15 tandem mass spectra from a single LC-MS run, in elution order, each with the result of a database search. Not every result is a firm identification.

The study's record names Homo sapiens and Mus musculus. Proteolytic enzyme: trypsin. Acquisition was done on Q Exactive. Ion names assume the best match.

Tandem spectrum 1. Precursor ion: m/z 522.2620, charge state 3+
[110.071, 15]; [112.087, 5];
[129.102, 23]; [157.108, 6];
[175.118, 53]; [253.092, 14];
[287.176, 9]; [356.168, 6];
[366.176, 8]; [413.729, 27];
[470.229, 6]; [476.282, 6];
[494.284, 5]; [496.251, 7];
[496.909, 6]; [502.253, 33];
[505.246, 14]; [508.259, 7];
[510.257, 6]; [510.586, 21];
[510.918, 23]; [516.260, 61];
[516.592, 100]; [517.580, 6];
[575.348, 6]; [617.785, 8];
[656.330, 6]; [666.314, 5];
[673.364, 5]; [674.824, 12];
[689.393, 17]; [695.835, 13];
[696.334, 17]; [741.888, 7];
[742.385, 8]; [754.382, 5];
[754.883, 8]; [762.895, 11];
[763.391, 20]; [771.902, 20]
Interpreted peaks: imm R-NH3 112.09; y1-H2O 157.11; y1 175.12; y4²⁺ 287.18; parent-H2O³⁺ 516.26; parent-NH3³⁺ 516.59; b10²⁺ 617.79; b5 656.33; b11²⁺ 695.84; b11²⁺ 13C 696.33
Candidate: QLERENAELERR with a sodium ion in place of a proton (+21.982 Da); the site is not settled
Probability correct: 25%

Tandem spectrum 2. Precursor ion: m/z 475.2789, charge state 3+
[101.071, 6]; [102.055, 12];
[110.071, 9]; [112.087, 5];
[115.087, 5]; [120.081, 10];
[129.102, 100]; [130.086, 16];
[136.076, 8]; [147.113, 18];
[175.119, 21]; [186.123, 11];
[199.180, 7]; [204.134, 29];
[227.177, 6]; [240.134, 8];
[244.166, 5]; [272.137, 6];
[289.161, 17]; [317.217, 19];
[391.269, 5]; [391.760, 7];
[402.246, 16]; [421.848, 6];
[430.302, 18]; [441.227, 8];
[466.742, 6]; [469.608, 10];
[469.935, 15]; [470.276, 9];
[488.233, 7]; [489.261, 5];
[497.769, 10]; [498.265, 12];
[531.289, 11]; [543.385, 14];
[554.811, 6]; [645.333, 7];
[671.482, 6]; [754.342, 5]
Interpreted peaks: a1 101.07; imm E 102.06; y1-H2O 129.10; y1-NH3 130.09; y1 147.11; y2-H2O 186.12; y2 204.13; y3 317.22; y7-NH3²⁺ 391.76; y4 430.30; b7²⁺ 441.23; parent-NH3³⁺ 469.61; b8-NH3²⁺ 489.26; b8²⁺ 497.77; y5 543.39; y6 671.48
Candidate: QQKE(-h2o)EQKIILGK
Probability correct: 40%
Other contenders: QQKEE(-h2o)QKIILGK (confidence 40%)
Too few site-determining ions to place the modification firmly.

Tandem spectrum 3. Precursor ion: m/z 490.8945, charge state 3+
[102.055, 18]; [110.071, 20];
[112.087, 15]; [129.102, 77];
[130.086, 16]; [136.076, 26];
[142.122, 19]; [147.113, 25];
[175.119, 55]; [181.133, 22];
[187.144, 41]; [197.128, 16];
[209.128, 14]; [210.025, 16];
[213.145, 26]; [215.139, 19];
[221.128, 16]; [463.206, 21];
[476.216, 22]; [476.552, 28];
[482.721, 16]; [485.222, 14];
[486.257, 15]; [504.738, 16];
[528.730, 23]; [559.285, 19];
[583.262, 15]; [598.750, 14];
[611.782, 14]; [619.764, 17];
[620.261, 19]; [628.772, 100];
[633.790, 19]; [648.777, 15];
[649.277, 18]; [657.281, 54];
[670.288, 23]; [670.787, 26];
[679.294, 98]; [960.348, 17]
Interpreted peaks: imm E 102.06; imm R-NH3 112.09; y1 175.12; a2 187.14; b2-H2O 197.13; b2 215.14; y3 463.21; parent-NH3³⁺ 485.22; b9²⁺ 504.74; y8²⁺ 528.73; y10-H2O²⁺ 619.76; y10-NH3²⁺ 620.26; y10²⁺ 628.77; b11²⁺ 648.78; b11²⁺ 13C 649.28; y11-H2O²⁺ 670.29; y11-NH3²⁺ 670.79; y11²⁺ 679.29
Candidate: LTAEIENAKC(cam)QR plus a calcium ion in place of two protons (+37.947 Da), site not determined
Probability correct: 40%

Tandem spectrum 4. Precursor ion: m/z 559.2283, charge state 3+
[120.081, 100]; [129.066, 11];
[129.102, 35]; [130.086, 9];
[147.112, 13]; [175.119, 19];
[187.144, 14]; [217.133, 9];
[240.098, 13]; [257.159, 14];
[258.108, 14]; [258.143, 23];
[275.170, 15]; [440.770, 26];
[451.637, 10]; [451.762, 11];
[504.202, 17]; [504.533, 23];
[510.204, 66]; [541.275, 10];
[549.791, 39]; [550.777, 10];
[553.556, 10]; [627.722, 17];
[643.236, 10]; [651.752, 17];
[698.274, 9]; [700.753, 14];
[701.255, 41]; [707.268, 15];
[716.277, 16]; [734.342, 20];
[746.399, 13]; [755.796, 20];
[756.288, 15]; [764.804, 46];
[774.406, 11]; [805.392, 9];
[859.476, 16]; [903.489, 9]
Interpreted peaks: imm F 120.08; y1-H2O 129.10; y1-NH3 130.09; y1 147.11; a2 217.13; y2-H2O 257.16; y2-NH3 258.14; y2 275.17; y12³⁺ 510.20; parent-NH3³⁺ 553.56; y10-NH3²⁺ 643.24; y10²⁺ 651.75; b11²⁺ 701.26; y11-H2O²⁺ 707.27; y11²⁺ 716.28; y12-H2O²⁺ 755.80; b12-H2O²⁺ 756.29; y12²⁺ 764.80; y6 774.41
Candidate: FPESC(cam)QDEVRDQK + a calcium ion in place of two protons (+37.947 Da) (site open)
Probability correct: 90%

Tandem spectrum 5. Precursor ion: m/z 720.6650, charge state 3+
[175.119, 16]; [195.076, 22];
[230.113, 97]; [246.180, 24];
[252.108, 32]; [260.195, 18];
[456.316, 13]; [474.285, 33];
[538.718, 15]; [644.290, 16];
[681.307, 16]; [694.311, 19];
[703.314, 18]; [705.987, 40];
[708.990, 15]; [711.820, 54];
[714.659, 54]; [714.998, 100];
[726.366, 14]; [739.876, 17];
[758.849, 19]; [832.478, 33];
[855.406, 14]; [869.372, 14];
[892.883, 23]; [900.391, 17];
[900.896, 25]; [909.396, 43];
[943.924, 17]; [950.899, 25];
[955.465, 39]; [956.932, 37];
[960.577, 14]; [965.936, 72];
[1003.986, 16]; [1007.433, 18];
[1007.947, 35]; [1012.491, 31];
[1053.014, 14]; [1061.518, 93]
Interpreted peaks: b2 230.11; y2 260.20; b9²⁺ 538.72; b6 644.29; y11-H2O²⁺ 681.31; parent-H2O³⁺ 714.66; parent-H2O³⁺ 13C 715.00; y6 726.37; y12²⁺ 758.85; y7 855.41; b15²⁺ 869.37; y15-H2O²⁺ 900.39; y15-H2O²⁺ 13C 900.90; y15²⁺ 909.40; b16²⁺ 950.90; y16-H2O²⁺ 956.93; y16²⁺ 965.94; b17²⁺ 1007.43
Candidate: TQLGEDHEKTKESSEYLK plus a calcium ion in place of two protons (+37.947 Da), site not determined
Probability correct: 90%

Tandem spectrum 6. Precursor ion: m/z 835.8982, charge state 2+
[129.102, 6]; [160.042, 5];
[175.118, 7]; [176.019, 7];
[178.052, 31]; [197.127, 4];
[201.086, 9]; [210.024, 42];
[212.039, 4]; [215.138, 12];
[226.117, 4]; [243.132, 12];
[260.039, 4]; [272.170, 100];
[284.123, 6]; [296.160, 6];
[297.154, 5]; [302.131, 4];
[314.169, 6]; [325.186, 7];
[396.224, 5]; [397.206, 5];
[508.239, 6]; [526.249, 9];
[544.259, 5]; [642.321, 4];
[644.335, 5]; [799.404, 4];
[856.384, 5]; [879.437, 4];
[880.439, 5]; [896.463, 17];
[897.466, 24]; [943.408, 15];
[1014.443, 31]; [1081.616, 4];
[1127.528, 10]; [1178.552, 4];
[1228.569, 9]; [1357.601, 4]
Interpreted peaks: y1 175.12; int(AE) 201.09; a2 215.14; b2 243.13; y2 272.17; int(AET-H2O) 284.12; b3-H2O 296.16; int(AET) 302.13; b3 314.17; b5-H2O 526.25; b5 544.26; y6 644.34; y9 943.41; y10 1014.44; y11 1127.53; y12 1228.57
Candidate: ELAETIASD(-h2o)DGTVDPR
Probability correct: 45%
Other contenders: ELAETIASDD(-h2o)GTVDPR (confidence 45%)
Too few site-determining ions to place the modification firmly.

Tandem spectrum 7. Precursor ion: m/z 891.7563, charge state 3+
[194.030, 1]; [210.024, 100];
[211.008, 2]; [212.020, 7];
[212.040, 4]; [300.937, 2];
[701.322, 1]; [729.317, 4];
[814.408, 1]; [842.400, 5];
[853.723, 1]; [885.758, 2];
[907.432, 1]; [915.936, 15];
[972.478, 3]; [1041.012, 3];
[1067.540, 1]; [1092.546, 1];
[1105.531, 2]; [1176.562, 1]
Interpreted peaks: none made
Candidate: no confident match

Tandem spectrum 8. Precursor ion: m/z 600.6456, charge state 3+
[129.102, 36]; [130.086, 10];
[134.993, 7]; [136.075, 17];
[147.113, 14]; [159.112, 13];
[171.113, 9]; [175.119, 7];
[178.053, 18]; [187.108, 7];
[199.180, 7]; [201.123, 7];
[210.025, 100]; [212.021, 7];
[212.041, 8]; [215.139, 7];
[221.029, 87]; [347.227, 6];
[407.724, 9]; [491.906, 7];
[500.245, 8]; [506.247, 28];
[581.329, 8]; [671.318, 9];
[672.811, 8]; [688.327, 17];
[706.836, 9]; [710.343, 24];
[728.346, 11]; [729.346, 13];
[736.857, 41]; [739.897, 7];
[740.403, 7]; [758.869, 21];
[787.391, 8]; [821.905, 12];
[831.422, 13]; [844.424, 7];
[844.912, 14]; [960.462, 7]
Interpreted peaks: y1-H2O 129.10; y1-NH3 130.09; y1 147.11; b2 171.11; y13³⁺ 506.25; y12²⁺ 710.34; y13²⁺ 758.87
Candidate: LGLPPLTPEQQEALQK plus a calcium ion in place of two protons (+37.947 Da), site not determined
Probability correct: 40%

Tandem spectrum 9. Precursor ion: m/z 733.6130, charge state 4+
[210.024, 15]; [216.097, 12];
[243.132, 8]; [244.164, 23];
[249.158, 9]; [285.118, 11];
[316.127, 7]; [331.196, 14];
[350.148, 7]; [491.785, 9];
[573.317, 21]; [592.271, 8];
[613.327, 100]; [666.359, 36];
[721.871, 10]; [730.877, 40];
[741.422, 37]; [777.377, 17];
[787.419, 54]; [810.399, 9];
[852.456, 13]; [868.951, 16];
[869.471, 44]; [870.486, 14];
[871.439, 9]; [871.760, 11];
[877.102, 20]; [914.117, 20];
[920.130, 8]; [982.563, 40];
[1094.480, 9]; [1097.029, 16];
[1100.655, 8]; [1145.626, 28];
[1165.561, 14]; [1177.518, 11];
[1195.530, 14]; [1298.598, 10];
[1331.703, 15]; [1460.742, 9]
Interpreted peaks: int(SQ) 216.10; int(LE) 243.13; y2 244.16; b3-H2O 285.12; int(EW) 316.13; y3 331.20; int(WY) 350.15; y9²⁺ 491.79; y10²⁺ 573.32; int(YLEW) 592.27; y6 613.33; y11²⁺ 666.36; y12-H2O²⁺ 721.87; y12²⁺ 730.88; y7 741.42; y20³⁺ 777.38; y13²⁺ 787.42; y21³⁺ 810.40; y8-NH3 852.46; y14²⁺ 868.95; y23³⁺ 877.10; y9 982.56; b11 1094.48; y19²⁺ 1097.03; y10 1145.63; y20²⁺ 1165.56; b12-H2O 1177.52; b12 1195.53; y11 1331.70; y12 1460.74
Candidate: SSQSIVHSN(-nh3)GNTYLEWYLQKPGQSPK
Probability correct: 35%
Other contenders: SSQSIVHSNGN(-nh3)TYLEWYLQKPGQSPK (confidence 35%)
Too few site-determining ions to place the modification firmly.

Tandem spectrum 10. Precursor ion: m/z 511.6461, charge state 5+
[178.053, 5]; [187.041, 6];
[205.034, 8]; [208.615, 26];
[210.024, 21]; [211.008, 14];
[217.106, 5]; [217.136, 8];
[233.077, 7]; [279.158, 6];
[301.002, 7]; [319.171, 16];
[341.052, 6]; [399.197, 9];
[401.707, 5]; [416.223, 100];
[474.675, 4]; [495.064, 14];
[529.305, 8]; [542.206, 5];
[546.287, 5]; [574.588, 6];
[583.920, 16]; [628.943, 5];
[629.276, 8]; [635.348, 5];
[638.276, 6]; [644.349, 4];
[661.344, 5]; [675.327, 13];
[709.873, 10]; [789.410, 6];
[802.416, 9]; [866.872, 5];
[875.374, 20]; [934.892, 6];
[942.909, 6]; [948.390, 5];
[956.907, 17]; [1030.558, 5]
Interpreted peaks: y4²⁺ 208.62; y3 319.17; y4-NH3 399.20; b7²⁺ 401.71; y4 416.22; y5 529.31; b15³⁺ 583.92; b16³⁺ 638.28; b7 802.42; b15²⁺ 875.37; b16-NH3²⁺ 948.39; b16²⁺ 956.91
Candidate: KKGLEMDPIDC(cam)TPPEYILPGSR with a calcium ion in place of two protons (+37.947 Da) (unlocalised)
Probability correct: 40%

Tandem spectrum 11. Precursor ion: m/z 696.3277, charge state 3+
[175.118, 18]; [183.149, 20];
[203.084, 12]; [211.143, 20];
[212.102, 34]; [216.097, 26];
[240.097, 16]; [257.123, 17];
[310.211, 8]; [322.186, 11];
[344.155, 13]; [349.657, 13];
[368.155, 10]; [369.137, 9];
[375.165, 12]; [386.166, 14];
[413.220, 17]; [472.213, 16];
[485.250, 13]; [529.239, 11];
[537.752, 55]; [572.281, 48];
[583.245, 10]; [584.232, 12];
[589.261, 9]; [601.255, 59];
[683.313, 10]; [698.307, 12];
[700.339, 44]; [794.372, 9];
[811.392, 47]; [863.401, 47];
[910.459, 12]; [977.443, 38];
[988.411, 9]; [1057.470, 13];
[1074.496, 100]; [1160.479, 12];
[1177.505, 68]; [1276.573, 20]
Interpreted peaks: y1 175.12; int(PL-CO) 183.15; int(VC) 203.08; int(PL) 211.14; int(PN) 212.10; b2 216.10; int(QQ) 257.12; int(PLV) 310.21; y2 322.19; b3 344.16; int(QQE-H2O) 368.16; int(PNY) 375.17; int(QQE) 386.17; int(PLVC) 413.22; b4 472.21; y3 485.25; y8-NH3²⁺ 529.24; y8²⁺ 537.75; y4 572.28; b5-H2O 583.25; b5-NH3 584.23; y9²⁺ 589.26; b5 601.26; y5-NH3 683.31; b6 698.31; y5 700.34; b7-NH3 794.37; b7 811.39; y6 863.40; b8 910.46; y7 977.44; y8-NH3 1057.47; y8 1074.50; y9-NH3 1160.48; y9 1177.51; y10 1276.57
Candidate: SQQQEPLVCPNYQSYFR
Probability correct: 99%

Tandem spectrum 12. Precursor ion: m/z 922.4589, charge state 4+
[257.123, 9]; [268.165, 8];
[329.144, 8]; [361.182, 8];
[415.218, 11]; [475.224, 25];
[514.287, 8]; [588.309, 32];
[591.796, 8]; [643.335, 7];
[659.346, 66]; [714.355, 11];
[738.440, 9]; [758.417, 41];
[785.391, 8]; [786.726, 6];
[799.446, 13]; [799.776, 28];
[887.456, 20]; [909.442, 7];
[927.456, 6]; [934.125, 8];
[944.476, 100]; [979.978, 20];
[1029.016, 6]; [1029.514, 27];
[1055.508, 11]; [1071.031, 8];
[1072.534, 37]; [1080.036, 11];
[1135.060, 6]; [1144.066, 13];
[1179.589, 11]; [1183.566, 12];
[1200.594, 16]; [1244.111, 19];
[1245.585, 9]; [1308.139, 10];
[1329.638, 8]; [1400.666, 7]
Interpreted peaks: int(QQ) 257.12; b3-H2O 268.17; int(QAE) 329.14; y3 361.18; b4 415.22; y4 475.22; b5 514.29; y5 588.31; y11-H2O²⁺ 591.80; b6 643.34; y6 659.35; y7 758.42; b22³⁺ 786.73; y8 887.46; y9-NH3 927.46; b26³⁺ 934.13; y9 944.48; b18²⁺ 979.98; b19²⁺ 1029.51; y10-NH3 1055.51; b20-H2O²⁺ 1071.03; y10 1072.53; b20²⁺ 1080.04; b21-H2O²⁺ 1135.06; b21²⁺ 1144.07; b22²⁺ 1179.59; y11-NH3 1183.57; y11 1200.59; b23²⁺ 1244.11; b11 1245.59; b24²⁺ 1308.14; y12 1329.64; y13 1400.67
Candidate: LTAEVEN(deam)AKC(cam)QNSKLEAAVTQAEQQGEVALNDAR
Probability correct: 55%
Other contenders: LTAEVENAKC(cam)QN(deam)SKLEAAVTQAEQQGEVALNDAR (confidence 20%); LTAEVENAKC(cam)Q(deam)NSKLEAAVTQAEQQGEVALNDAR (confidence 20%)
Too few site-determining ions to place the modification firmly.

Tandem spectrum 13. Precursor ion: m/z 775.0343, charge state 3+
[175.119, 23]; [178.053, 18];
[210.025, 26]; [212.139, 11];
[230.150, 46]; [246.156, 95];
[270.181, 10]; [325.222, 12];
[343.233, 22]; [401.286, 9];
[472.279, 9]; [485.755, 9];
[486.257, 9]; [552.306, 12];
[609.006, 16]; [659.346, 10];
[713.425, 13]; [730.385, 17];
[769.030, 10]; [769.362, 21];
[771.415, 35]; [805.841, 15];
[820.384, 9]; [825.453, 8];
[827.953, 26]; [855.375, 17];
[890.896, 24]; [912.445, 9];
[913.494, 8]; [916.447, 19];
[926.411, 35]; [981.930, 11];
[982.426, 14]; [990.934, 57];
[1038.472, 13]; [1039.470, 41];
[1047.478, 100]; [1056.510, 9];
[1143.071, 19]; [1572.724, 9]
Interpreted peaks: y1 175.12; b2-H2O 212.14; b2 230.15; y2 246.16; b3-H2O 325.22; b3 343.23; b4 472.28; y6 659.35; b7 713.43; y7 730.39; parent-H2O³⁺ 769.03; parent-NH3³⁺ 769.36; y15²⁺ 805.84; y16²⁺ 855.38; y17²⁺ 890.90; b9 913.49; y9 916.45; y18²⁺ 926.41; y19-H2O²⁺ 981.93; y19-NH3²⁺ 982.43; y19²⁺ 990.93; y20-H2O²⁺ 1038.47; b20²⁺ 1039.47; y20²⁺ 1047.48
Candidate: TKLEAAVAEAEQQGEAALNDAR with a calcium ion in place of two protons (+37.947 Da) (unlocalised)
Probability correct: 90%

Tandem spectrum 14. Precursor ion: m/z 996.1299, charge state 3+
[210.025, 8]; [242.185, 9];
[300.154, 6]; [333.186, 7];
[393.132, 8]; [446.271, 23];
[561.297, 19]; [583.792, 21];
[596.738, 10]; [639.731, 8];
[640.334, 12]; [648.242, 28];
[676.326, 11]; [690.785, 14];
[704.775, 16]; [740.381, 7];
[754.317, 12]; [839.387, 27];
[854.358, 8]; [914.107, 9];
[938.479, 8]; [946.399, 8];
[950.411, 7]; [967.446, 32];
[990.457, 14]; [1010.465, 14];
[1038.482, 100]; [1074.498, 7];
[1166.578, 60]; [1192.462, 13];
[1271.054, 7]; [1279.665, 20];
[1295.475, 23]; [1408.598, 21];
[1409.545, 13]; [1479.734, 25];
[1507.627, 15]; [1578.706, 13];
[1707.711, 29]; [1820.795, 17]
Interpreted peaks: int(IK) 242.19; int(VAE) 300.15; y3 333.19; y4 446.27; y5 561.30; y10²⁺ 583.79; b10²⁺ 596.74; b11-NH3²⁺ 639.73; y11²⁺ 640.33; b11²⁺ 648.24; y6 676.33; y13²⁺ 740.38; b13²⁺ 754.32; y7 839.39; b15²⁺ 854.36; y24³⁺ 914.11; b8 946.40; y8-NH3 950.41; y8 967.45; parent-NH3³⁺ 990.46; b18²⁺ 1010.47; y9 1038.48; b19²⁺ 1074.50; y10 1166.58; b10 1192.46; b22²⁺ 1271.05; y11 1279.67; b11 1295.48; y13 1479.73; b13 1507.63; b15 1707.71; b16 1820.80
Candidate: MDNSRDLNMDCIVAEIKAQYDDIASR
Probability correct: 99%

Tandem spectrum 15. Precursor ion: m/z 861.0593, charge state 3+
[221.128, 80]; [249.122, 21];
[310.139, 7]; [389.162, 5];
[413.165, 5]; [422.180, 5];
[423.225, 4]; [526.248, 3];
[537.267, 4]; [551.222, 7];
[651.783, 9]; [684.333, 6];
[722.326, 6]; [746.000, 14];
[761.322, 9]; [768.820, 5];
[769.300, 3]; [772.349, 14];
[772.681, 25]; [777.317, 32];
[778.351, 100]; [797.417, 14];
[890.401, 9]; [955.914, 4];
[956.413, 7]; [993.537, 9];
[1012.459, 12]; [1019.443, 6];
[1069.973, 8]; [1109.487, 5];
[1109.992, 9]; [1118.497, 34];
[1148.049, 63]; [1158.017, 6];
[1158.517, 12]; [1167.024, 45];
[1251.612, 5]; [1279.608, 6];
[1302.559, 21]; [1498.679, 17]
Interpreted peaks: none made
Candidate: no peptide assigned